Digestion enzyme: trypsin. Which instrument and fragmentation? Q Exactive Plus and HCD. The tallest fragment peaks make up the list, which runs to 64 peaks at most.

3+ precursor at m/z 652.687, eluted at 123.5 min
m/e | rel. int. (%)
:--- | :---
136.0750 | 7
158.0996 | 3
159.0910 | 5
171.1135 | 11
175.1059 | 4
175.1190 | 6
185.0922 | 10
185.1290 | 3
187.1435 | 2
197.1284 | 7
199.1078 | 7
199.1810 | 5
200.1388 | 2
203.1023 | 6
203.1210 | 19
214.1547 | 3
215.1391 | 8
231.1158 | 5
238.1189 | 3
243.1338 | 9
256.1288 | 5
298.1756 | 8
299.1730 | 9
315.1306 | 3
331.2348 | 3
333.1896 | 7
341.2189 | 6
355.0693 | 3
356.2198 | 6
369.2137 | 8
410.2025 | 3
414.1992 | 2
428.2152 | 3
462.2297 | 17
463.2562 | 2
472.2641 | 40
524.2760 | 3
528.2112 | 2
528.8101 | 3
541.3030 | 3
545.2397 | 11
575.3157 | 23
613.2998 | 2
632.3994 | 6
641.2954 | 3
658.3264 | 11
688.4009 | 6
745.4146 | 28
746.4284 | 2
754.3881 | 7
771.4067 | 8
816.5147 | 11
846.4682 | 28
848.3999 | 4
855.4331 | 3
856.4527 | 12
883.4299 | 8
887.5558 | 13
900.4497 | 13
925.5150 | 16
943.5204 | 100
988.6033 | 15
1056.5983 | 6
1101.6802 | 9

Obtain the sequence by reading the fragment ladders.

From precursor m/z 652.687 and charge 3+, the neutral mass comes to 1955.039 Da.

The y ions, taken from the C-terminus, build up from water plus a proton (19.018):
y1 175.1190: +156.1012 = R
y3 333.1896: +158.0706 = a gap that fits A + S, or G + T (order open)
y4 462.2297: +129.0401 = E
y5 575.3157: +113.0860 = L/I
y6 688.4009: +113.0852 = L/I
y7 745.4146: +57.0137 = G
y8 846.4682: +101.0536 = T
y9 943.5204: +97.0522 = P
y10 1056.5983: +113.0779 = L/I
MH+ exceeds the last y ion by 899.45, corresponding to a stretch that the mass alone does not identify

b series, read from the N-terminus, beginning at a proton (1.007):
b2 231.1158: +230.1085 = a gap that fits E + T, or M + V (order open)
b(n) 545.2397: +314.1239 = a gap that fits Q + W (order open)
b(n) 658.3264: +113.0867 = L/I
b(n) 771.4067: +113.0803 = L/I
b(n) 900.4497: +129.0430 = E

The steps fix {230.1085}{314.1239}LLELPTGLLE{158.0706}R, where a mass stands for residues that they leave open. Any L could be I.

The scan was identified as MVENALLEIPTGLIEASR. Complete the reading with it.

The gap of 230.1085 is MV, calculated 230.109.
The gap of 314.1239 is ENA, calculated 314.123.
The gap of 158.0706 is AS, calculated 158.069.
The whole peptide comes to 1955.040 Da, against 1955.039 measured.

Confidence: firm
Ion assignments: {"171.1135": "internal GL", "175.1190": "y1", "185.1290": "internal AL", "199.1078": "internal PT", "203.1210": "a2", "215.1391": "internal LE-CO", "231.1158": "b2", "238.1189": "internal PTG-H2O", "243.1338": "internal LE", "256.1288": "internal PTG", "299.1730": "internal NAL", "315.1306": "internal ENA", "333.1896": "y3", "356.2198": "internal LLE", "369.2137": "internal IPTG", "414.1992": "internal VENA", "428.2152": "internal ENAL", "462.2297": "y4", "463.2562": "y9-H2O^2", "472.2641": "y9^2", "528.2112": "b5-NH3", "528.8101": "y10^2", "545.2397": "b5", "575.3157": "y5", "641.2954": "b6-NH3", "658.3264": "b6", "688.4009": "y6", "745.4146": "y7", "754.3881": "b7-NH3", "771.4067": "b7", "846.4682": "y8", "883.4299": "b8-NH3", "900.4497": "b8", "925.5150": "y9-H2O", "943.5204": "y9", "1056.5983": "y10"}